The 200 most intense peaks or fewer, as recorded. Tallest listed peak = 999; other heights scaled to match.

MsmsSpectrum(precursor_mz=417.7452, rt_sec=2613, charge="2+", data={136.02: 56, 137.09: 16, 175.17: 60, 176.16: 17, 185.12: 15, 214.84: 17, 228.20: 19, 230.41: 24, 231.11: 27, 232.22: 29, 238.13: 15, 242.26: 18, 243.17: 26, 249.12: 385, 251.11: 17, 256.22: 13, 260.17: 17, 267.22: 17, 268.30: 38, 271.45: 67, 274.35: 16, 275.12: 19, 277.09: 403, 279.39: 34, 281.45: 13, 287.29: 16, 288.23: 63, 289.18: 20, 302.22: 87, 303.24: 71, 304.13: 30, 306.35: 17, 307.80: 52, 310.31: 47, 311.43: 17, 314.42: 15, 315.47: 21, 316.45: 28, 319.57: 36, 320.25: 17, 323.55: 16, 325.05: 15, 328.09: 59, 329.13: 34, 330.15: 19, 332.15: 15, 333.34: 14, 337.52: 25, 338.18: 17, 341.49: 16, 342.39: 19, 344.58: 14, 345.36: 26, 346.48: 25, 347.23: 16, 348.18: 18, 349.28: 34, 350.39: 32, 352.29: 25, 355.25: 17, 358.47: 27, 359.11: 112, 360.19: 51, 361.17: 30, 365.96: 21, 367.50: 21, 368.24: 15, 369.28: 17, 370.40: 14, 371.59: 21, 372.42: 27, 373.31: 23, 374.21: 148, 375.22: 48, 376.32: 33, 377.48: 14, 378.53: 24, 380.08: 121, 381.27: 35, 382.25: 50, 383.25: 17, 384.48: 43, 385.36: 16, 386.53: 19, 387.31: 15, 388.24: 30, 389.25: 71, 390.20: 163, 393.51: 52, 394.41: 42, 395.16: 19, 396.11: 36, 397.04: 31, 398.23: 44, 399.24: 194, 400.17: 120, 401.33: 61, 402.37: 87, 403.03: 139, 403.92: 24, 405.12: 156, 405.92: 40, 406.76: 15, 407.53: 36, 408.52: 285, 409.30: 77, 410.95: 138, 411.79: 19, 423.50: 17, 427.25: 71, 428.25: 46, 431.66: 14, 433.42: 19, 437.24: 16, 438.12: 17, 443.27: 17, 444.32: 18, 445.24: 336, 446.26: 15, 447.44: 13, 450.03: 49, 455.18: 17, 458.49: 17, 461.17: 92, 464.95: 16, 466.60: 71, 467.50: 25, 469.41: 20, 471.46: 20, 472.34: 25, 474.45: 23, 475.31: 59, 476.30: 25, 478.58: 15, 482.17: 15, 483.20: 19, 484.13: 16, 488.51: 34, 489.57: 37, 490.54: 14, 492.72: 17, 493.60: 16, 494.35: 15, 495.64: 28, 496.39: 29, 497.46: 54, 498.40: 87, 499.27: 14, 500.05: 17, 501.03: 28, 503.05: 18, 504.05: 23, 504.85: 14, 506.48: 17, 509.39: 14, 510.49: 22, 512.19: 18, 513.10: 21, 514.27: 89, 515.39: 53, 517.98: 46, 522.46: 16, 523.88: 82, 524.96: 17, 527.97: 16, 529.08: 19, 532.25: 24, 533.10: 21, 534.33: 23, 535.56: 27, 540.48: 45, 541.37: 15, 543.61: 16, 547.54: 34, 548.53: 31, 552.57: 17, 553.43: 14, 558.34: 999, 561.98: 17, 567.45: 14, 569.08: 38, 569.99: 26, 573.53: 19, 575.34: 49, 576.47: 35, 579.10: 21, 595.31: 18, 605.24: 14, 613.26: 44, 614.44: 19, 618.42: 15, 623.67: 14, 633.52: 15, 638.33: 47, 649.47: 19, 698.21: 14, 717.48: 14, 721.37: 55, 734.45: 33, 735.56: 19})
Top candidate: LYLAAQR
Match probability: 99%
Runners-up: none
Elemental formula: C38H63N11O10
Theoretical neutral mass: 833.4759 Da
Error: -0.1 ppm
Explained intensity: 31%
Bonds covered: 6 of 6
From protein: Oxidoreductase (NWMN_1678, A0A0H3KH77)
Precursor neutral mass: 833.476 Da
Annotated peaks: 558.34: y5; 277.09: b2; 249.12: a2; 445.24: y4; 390.20: b3; 374.21: y3; 461.17: b4; 514.27: b5-H2O; 175.17: y1; 721.37: y6; 375.22: y3 isotope; 532.25: b5; 446.26: y4 isotope

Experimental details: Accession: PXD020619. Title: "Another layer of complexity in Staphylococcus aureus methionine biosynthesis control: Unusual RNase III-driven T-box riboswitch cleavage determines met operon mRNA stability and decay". Species sampled: Staphylococcus aureus subsp. aureus str. Newman. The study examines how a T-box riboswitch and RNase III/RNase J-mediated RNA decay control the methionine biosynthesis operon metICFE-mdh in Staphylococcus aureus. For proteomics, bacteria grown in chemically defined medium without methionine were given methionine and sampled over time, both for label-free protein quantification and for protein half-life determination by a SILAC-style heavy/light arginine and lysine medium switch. The sample was digested using trypsin. Fragmentation by CID. Fragment masses are of low resolution, good to about 0.5 m/z.